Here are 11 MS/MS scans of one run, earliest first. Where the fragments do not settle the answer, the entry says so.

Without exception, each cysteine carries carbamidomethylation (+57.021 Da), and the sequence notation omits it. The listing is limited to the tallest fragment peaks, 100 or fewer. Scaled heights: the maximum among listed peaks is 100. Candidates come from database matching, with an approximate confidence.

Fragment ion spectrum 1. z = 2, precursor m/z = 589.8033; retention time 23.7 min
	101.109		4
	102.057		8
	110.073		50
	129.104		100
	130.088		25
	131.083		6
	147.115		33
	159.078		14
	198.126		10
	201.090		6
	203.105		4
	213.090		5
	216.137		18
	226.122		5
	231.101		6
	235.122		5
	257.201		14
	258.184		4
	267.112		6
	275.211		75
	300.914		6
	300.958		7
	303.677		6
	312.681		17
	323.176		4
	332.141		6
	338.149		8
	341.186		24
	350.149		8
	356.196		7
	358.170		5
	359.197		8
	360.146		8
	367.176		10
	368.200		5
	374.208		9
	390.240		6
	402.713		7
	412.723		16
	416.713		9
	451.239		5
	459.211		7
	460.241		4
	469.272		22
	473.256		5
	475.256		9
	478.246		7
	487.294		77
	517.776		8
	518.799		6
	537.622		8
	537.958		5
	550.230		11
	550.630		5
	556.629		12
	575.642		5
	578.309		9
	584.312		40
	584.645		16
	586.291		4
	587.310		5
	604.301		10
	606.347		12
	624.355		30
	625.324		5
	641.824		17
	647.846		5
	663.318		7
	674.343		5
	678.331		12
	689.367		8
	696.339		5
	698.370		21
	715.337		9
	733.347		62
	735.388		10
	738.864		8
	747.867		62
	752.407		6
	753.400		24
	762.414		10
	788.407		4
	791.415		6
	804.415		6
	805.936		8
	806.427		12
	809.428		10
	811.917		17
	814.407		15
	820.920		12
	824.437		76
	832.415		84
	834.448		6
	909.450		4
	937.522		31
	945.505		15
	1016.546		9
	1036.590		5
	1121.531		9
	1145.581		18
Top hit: unidentified

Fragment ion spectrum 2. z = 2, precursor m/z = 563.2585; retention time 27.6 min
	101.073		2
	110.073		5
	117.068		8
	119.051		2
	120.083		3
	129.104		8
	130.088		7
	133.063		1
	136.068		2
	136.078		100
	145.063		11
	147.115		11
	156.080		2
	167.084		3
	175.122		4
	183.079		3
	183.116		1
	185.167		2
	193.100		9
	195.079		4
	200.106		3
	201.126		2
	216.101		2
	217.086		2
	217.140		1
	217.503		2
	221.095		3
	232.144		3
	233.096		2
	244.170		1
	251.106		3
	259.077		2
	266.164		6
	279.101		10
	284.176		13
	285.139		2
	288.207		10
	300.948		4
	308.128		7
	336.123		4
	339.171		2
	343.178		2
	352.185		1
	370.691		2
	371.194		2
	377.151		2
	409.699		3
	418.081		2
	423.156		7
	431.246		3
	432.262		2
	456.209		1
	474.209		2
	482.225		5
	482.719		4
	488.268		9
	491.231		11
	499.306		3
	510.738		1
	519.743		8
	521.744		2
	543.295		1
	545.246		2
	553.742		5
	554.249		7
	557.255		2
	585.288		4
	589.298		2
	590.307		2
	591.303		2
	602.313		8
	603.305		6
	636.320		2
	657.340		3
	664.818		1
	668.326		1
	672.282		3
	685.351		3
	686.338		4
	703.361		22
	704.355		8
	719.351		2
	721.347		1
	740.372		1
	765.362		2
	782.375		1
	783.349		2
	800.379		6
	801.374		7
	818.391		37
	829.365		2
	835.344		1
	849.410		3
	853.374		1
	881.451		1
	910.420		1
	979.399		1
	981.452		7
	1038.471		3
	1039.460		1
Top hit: SGYDTNGFHK
Probability correct: 99%
Peak annotations: immonium H (110.073), a2 (117.068), immonium F (120.083), y1-H2O (129.104), y1-NH3 (130.088), immonium Y (136.078), b2 (145.063), y1 (147.115), int(GY-CO) (193.100), int(TN) (216.101), int(DT) (217.086), int(GY) (221.095), int(YD-CO) (251.106), y2-H2O (266.164), int(YD) (279.101), y2 (284.176), int(FH) (285.139), b3 (308.128), int(GYD) (336.123), y6-H2O++ (343.178), y6++ (352.185), y7++ (409.699), b4 (423.156), y3 (431.246), y8-H2O++ (482.225), y8-NH3++ (482.719), y4 (488.268), y8++ (491.231), y9-H2O++ (510.738), y9++ (519.743), precursor-H2O++ (554.249), y5-NH3 (585.288), y5 (602.313), y6-H2O (685.351), y6-NH3 (686.338), y6 (703.361), y7-H2O (800.379), y7 (818.391), b9 (979.399), y8 (981.452), y9 (1038.471)

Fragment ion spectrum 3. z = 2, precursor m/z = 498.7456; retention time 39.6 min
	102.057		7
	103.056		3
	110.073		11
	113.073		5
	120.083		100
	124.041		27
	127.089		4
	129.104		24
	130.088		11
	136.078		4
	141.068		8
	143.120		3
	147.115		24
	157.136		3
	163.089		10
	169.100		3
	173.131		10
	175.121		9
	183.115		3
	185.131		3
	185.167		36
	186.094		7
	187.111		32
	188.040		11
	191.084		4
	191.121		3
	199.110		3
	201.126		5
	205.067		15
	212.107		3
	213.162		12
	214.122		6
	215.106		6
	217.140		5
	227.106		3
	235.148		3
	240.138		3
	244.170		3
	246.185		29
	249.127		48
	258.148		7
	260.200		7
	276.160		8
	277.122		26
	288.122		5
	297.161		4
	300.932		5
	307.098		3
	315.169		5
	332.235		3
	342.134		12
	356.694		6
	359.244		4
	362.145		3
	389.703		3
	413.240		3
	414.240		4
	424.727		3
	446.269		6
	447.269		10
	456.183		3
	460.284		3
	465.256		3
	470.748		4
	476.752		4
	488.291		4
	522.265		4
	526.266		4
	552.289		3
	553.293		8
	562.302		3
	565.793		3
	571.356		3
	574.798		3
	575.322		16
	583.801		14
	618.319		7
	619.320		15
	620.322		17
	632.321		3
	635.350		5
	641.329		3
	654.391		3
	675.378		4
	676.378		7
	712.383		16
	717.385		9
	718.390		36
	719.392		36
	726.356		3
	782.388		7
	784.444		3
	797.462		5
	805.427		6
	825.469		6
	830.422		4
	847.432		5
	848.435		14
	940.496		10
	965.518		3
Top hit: DVM[Oxidation]IM[Oxidation]DLK
Probability correct: 90%
Peak annotations: y1-H2O (129.104), y1-NH3 (130.088), y1 (147.115), a2 (187.111), b2 (215.106), y2 (260.200), b3 (362.145), y4 (522.265), y5-CH4SO (571.356), y5-NH3 (618.319), y5 (635.350), y6-CH4SO (718.390), y6 (782.388)
Probable co-eluting peptide: LVNPEDIHSEAIR, charge 3, m/z 498.27; its peaks: y1 (175.121), b2 (213.162), y3 (359.244), y4 (488.291), y5 (575.322), y6 (712.383), y7 (825.469), y8 (940.496)

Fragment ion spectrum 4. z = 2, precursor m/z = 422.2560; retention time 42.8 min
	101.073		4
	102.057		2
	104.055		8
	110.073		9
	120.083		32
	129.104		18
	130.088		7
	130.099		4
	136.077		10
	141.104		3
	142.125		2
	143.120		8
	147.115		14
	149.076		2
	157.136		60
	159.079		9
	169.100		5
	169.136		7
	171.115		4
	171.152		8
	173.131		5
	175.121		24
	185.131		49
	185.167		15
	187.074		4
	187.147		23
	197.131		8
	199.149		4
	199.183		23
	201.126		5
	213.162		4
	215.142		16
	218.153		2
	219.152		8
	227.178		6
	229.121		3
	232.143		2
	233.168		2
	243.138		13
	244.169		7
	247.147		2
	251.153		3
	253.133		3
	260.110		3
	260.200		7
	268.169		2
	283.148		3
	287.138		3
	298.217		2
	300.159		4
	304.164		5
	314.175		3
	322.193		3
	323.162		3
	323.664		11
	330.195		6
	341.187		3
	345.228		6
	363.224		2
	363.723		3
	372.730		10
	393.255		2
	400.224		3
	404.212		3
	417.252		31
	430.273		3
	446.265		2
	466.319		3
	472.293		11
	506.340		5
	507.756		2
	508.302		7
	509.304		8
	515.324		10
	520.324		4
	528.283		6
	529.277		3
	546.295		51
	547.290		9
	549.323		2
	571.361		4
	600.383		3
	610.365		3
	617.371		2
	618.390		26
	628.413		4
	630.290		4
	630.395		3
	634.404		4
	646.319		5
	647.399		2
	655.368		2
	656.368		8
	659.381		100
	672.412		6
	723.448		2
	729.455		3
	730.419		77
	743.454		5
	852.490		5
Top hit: IAIELER
Probability correct: 95%
Peak annotations: immonium E (102.057), a2 (157.136), y1 (175.121), b2 (185.131), int(IE-CO) (215.142), int(IE) (243.138), y2-NH3 (287.138), b3 (298.217), y2 (304.164), int(AIE) (314.175), y5++ (330.195), y3-NH3 (400.224), y3 (417.252), y4-H2O (528.283), y4 (546.295), y5 (659.381), y6 (730.419)

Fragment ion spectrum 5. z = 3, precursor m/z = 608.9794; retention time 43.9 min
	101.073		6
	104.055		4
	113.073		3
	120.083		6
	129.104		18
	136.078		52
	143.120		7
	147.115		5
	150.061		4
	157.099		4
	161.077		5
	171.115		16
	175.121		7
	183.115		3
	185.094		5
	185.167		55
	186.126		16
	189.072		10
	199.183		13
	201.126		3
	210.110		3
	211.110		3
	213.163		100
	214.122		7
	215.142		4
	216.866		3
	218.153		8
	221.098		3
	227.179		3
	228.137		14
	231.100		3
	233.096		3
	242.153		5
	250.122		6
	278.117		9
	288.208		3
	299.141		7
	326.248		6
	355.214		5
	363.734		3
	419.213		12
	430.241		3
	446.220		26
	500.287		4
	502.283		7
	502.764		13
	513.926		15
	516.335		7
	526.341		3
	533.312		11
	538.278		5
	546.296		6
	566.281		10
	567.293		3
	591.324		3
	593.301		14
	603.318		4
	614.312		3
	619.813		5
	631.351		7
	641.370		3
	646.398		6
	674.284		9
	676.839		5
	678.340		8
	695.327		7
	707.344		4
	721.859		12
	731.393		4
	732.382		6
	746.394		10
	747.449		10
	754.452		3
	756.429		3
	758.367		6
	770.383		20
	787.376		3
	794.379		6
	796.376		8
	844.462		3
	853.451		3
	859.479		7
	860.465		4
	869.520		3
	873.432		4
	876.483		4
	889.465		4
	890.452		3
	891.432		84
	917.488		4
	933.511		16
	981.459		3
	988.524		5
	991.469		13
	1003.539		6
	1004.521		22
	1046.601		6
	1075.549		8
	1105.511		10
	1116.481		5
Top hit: MKETLQLGQTEFPM[Oxidation]R
Probability correct: 90%
Peak annotations: immonium Q (101.073), immonium M (104.055), immonium F (120.083), y1 (175.121), y3++ (210.110), y3-CH4SO (355.214), y3 (419.213), y4-CH4SO (502.283), y4 (566.281), y5 (695.327), y6-CH4SO (732.382), y6 (796.376), y8 (981.459)
Probable co-eluting peptide: IVIPSNPYDAK, charge 2, m/z 608.84; its peaks: y1 (147.115), b2 (213.163), y2 (218.153), b3 (326.248), y5 (593.301), y6 (707.344), y7 (794.379), y8 (891.432), y9 (1004.521)

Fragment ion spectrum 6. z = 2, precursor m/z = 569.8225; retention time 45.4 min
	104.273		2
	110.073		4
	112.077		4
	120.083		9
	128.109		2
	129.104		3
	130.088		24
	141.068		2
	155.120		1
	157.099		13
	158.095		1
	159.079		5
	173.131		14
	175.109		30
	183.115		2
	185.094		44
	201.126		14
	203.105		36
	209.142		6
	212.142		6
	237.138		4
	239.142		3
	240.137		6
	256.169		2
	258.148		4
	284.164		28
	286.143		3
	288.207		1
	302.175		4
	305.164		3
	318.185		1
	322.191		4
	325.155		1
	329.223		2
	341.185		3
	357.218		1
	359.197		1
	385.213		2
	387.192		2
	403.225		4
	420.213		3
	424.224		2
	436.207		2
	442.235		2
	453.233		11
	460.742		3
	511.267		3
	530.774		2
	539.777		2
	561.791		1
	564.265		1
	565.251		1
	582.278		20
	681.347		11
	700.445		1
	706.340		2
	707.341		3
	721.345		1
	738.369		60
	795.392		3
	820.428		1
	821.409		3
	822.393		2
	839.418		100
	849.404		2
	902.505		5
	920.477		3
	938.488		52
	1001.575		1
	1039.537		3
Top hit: HVSDVLAELR
Probability correct: 35%
Peak annotations: immonium H (110.073), y1-NH3 (158.095), a2 (209.142), b2 (237.138), y2 (288.207), y6 (700.445), y8 (902.505), y9 (1001.575)

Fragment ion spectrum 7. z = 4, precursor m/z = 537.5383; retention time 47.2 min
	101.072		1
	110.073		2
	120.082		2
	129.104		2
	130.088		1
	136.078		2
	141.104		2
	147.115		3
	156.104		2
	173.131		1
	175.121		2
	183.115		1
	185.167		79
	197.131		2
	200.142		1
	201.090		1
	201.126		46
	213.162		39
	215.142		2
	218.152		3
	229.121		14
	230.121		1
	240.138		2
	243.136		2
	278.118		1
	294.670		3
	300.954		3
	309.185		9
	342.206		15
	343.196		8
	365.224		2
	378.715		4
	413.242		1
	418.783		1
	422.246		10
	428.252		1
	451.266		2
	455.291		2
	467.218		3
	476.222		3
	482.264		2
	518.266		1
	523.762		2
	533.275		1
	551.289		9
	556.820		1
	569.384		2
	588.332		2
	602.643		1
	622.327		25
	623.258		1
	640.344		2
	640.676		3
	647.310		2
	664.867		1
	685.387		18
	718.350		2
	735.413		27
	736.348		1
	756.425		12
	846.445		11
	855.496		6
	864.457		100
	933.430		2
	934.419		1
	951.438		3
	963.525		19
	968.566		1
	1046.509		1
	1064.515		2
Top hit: DILGDHANQAGSLVAPHYLR
Probability correct: 99%
Peak annotations: immonium Q (101.072), immonium H (110.073), immonium Y (136.078), y1 (175.121), a2 (201.126), b2 (229.121), y4++ (294.670), b3 (342.206), y5++ (343.196), y6++ (378.715), y7++ (428.252), y3 (451.266), precursor-NH3++++ (533.275), y10++ (556.820), y4 (588.332), y17+++ (602.643), y18+++ (640.344), y18+++ isotope (640.676), y5 (685.387), y6 (756.425), y7 (855.496), y8 (968.566)

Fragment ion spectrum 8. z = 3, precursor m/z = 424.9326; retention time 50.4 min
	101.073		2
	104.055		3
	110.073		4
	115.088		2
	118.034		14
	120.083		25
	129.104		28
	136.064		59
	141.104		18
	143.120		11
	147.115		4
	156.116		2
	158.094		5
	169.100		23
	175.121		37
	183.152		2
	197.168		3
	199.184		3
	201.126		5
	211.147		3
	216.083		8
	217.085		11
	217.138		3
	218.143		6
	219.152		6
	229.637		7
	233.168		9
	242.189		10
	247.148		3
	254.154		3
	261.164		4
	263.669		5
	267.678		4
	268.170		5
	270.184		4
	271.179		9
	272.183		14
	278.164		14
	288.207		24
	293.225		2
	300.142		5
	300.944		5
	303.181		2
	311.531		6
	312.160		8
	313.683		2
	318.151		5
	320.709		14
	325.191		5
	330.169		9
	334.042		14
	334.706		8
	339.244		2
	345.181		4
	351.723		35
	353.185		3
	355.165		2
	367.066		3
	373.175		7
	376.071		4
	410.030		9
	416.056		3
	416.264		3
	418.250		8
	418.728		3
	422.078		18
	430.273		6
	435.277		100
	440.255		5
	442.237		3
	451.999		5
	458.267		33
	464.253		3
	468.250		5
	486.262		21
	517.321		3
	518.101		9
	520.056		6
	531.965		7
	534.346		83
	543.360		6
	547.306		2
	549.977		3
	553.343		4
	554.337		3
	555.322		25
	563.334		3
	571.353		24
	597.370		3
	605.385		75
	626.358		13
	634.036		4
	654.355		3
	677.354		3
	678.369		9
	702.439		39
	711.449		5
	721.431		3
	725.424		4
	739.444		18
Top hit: IKTDIPAVFIR
Probability correct: 98%
Peak annotations: immonium F (120.083), int(PA-CO) (141.104), y1-NH3 (158.094), int(PA) (169.100), y1 (175.121), int(IP-CO) (183.152), int(IP) (211.147), int(TD) (217.085), y3++ (218.143), int(VF-CO) (219.152), b4++ (229.637), int(FI-CO) (233.168), b2 (242.189), int(VF) (247.148), int(FI) (261.164), y4++ (267.678), int(PAV) (268.170), y2-NH3 (271.179), y2 (288.207), int(TDI-H2O) (312.160), int(TDI) (330.169), b6++ (334.706), int(KTD) (345.181), y6++ (351.723), y3-NH3 (418.250), a4 (430.273), y3 (435.277), b4-H2O (440.255), b4 (458.267), y4-NH3 (517.321), y4 (534.346), a5 (543.360), b5-H2O (553.343), b5 (571.353), y5 (605.385), y6 (702.439), a7 (711.449), b7-H2O (721.431), b7 (739.444)

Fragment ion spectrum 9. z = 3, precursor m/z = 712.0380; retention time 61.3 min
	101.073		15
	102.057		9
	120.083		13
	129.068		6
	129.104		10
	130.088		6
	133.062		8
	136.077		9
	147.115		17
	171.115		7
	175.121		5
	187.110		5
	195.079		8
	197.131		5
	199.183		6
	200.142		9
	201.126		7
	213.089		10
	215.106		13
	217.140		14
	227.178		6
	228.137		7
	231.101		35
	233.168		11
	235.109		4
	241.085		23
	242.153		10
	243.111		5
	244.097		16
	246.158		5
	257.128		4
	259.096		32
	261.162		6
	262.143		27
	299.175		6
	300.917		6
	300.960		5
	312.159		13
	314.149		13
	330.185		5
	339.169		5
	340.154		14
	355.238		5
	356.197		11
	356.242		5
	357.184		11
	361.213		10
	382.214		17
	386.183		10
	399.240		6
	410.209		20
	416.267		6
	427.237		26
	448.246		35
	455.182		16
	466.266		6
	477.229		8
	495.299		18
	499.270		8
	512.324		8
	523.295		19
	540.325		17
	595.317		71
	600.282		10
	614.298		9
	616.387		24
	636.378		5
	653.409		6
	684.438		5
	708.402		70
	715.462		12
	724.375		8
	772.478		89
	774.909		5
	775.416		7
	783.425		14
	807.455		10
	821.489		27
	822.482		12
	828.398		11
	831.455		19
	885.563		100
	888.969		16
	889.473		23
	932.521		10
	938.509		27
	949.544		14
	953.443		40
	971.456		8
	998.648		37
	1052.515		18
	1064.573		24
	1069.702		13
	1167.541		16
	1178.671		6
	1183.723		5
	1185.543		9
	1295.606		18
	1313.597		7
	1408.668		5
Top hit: EEVDLRNDVDQLLFSVDK
Probability correct: 99%
Peak annotations: immonium Q (101.073), a1 (102.057), immonium F (120.083), y1-H2O (129.104), y1-NH3 (130.088), y1 (147.115), int(SV) (187.110), int(LL-CO) (199.183), int(VD) (215.106), int(LL) (227.178), a2 (231.101), int(LF-CO) (233.168), int(FS) (235.109), b2-H2O (241.085), int(DQ) (244.097), b2 (259.096), int(LF) (261.162), y2 (262.143), b3-H2O (340.154), int(QLL) (355.238), int(DQL) (357.184), y3 (361.213), int(RND) (386.183), y4 (448.246), b4-H2O (455.182), y8-H2O++ (466.266), b8-H2O++ (477.229), int(DLRN) (499.270), y5 (595.317), y6 (708.402), b6-H2O (724.375), y13++ (774.909), y13++ isotope (775.416), y7 (821.489), y14++ (831.455), y15++ (888.969), y15++ isotope (889.473), y8-NH3 (932.521), y16++ (938.509), y8 (949.544), b8-H2O (953.443), b8 (971.456), b9-H2O (1052.515), y9 (1064.573), b10-H2O (1167.541), b10 (1185.543), b11-H2O (1295.606)
Probable co-eluting peptide: LGANAILGVSIAVAR, charge 2, m/z 712.94; its peaks: b2 (171.115), y1 (175.121), b3 (242.153), y2 (246.158), b4 (356.197), y4 (416.267), b5 (427.237), y6 (616.387), b7 (653.409), y8 (772.478), y9 (885.563), y10 (998.648), y12 (1183.723)

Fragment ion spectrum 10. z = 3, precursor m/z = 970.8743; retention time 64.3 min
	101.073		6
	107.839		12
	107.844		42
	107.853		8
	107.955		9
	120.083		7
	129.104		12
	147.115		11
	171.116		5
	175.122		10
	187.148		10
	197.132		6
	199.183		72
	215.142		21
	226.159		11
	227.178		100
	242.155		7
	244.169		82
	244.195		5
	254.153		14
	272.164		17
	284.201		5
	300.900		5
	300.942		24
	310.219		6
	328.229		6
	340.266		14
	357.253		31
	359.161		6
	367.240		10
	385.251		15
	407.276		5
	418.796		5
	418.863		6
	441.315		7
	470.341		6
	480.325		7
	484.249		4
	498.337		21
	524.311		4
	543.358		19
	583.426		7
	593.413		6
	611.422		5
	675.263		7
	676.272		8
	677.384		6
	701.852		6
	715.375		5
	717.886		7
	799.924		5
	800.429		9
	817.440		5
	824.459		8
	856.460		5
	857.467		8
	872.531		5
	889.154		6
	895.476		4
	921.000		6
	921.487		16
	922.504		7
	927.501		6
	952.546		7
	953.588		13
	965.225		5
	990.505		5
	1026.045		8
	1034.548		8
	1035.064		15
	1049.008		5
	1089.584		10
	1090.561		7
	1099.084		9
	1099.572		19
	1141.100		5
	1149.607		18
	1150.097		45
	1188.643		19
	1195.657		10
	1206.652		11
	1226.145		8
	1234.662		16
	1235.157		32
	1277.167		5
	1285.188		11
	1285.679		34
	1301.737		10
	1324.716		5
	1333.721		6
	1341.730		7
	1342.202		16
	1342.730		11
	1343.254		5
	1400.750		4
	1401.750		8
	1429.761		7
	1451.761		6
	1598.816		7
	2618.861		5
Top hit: unidentified

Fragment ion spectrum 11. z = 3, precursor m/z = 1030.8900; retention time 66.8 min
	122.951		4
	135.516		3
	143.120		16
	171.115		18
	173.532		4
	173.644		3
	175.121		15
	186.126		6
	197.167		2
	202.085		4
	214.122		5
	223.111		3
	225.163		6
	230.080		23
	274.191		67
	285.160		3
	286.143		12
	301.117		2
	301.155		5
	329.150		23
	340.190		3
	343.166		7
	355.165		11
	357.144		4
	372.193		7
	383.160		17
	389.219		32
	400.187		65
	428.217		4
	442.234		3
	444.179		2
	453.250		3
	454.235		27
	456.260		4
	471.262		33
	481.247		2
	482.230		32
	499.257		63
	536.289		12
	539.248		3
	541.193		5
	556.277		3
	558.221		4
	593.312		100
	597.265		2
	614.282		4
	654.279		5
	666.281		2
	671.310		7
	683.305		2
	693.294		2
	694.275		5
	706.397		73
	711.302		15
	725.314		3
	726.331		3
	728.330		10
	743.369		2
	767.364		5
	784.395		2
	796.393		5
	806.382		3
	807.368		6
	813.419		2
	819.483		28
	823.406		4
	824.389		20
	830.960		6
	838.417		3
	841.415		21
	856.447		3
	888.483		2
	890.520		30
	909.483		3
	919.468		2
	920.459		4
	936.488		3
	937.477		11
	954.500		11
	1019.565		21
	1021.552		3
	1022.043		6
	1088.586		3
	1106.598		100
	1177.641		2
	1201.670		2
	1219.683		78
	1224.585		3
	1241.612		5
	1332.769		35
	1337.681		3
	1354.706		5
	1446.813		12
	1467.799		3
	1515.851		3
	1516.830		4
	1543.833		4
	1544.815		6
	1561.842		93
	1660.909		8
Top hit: none found

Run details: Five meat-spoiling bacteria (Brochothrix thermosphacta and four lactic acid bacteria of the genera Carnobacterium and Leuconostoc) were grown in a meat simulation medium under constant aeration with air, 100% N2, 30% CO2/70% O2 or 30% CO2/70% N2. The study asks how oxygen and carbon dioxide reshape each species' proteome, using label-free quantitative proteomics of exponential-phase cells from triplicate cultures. Recorded for this sample: material: bacterial cells; medium: meat simulation medium; time: exponential growth phase. Peptides were generated by digestion with trypsin. Setup: Q Exactive HF-X, HCD.